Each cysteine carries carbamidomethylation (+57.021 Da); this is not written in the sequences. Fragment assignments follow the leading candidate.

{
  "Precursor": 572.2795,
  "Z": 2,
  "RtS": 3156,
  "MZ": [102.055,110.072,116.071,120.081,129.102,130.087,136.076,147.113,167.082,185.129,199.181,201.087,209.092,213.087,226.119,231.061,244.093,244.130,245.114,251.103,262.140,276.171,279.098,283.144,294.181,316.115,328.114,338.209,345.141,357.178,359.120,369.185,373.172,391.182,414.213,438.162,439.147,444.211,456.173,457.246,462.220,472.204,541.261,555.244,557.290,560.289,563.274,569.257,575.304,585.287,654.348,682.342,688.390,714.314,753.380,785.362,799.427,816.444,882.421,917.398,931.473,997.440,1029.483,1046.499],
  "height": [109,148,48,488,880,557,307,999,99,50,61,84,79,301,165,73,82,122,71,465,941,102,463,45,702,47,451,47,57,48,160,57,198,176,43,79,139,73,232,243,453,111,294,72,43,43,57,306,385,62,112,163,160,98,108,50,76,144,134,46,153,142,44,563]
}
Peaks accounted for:
102.055,E immonium
129.102,y(1)-H2O
130.087,y(1)-NH3
147.113,y(1)
185.129,internal-LA
201.087,internal-AE
213.087,b(2)
231.061,internal-N(deam)D
244.093,internal-DQ
244.130,y(2)-H2O
245.114,y(2)-NH3
262.140,y(2)
316.115,internal-AED
328.114,b(3)
357.178,internal-DQI
359.120,internal-N(deam)DQ
373.172,y(3)-H2O
391.182,y(3)
438.162,b(4)-H2O
439.147,b(4)-NH3
444.211,y(4)-H2O
456.173,b(4)
462.220,y(4)
472.204,internal-N(deam)DQI
541.261,a(5)
557.290,y(5)-H2O
563.274,precursor-H2O^2
569.257,b(5)
575.304,y(5)
654.348,a(6)
682.342,b(6)
688.390,y(6)
753.380,b(7)
799.427,y(7)-NH3
816.444,y(7)
882.421,b(8)
931.473,y(8)
997.440,b(9)
1029.483,y(9)-NH3
1046.499,y(9)
Top candidate: PN(deam)DQILAEDK - 0.99
Modifications: deamidation on N2
Calculated monoisotopic mass: 1142.5455 Da
Error: -0.9 ppm
Taxon: Homo sapiens
Order taken from the database: none

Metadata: Biological source: Homo sapiens. The sample: method: Q Exactive, LC-MS/MS. Enzyme: trypsin. Spectra were acquired by HCD fragmentation.